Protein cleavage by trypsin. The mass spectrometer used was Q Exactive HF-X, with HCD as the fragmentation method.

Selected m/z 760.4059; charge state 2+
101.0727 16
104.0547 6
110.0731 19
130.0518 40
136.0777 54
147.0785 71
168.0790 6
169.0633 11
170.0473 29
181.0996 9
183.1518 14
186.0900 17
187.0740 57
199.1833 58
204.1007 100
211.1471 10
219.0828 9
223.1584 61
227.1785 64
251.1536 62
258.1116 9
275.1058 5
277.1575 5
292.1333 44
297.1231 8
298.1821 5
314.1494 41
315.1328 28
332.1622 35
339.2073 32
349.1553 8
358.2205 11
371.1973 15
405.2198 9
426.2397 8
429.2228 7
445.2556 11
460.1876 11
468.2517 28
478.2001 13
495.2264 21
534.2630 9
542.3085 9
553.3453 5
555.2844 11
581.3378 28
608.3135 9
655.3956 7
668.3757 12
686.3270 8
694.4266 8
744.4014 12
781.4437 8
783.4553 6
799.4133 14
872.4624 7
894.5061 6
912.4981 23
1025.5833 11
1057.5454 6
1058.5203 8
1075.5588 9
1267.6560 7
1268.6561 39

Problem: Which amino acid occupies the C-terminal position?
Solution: Q, glutamine.

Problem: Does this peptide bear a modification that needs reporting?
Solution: Negative.

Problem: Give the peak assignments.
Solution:
147.0785 y1
204.1007 y2
332.1622 y3
495.2264 y4
608.3135 y5
1075.5588 y9
227.1785 b2
358.2205 b3
445.2556 b4
542.3085 b5
655.3956 b6
783.4553 b7
912.4981 b8
1025.5833 b9
130.0518 y1-NH3
186.0900 y2-H2O
187.0740 y2-NH3
314.1494 y3-H2O
315.1328 y3-NH3
478.2001 y4-NH3
1057.5454 y9-H2O
199.1833 a2
183.1518 int PI-CO
211.1471 int PI
219.0828 int MS
258.1116 int QE
277.1575 int LY
292.1333 int YQ
298.1821 int SPI
339.2073 int PIQ
349.1553 int YQG
371.1973 int IQE
405.2198 int LYQ
426.2397 int SPIQ
429.2228 int IMSP
468.2517 int PIQE
534.2630 int QELY
581.3378 int PIQEL
744.4014 int PIQELY
101.0727 immonium Q
104.0547 immonium M
136.0777 immonium Y

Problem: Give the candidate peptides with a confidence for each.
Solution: IIMSPIQELYQGQ [0.99]

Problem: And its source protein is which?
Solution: UPF0342 protein MX635_07290 (MX635_07290, A0AAW8R8U0, Carnobacterium divergens), residues 103 to 115; the same sequence is also encoded elsewhere (other genes: 1).

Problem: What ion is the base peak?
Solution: m/z 204.1007 is due to y2, that is, the last 2 residues (GQ), charge 1+.

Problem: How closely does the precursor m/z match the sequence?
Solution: The theoretical m/z is 760.3949, which gives an error of +14.5 ppm.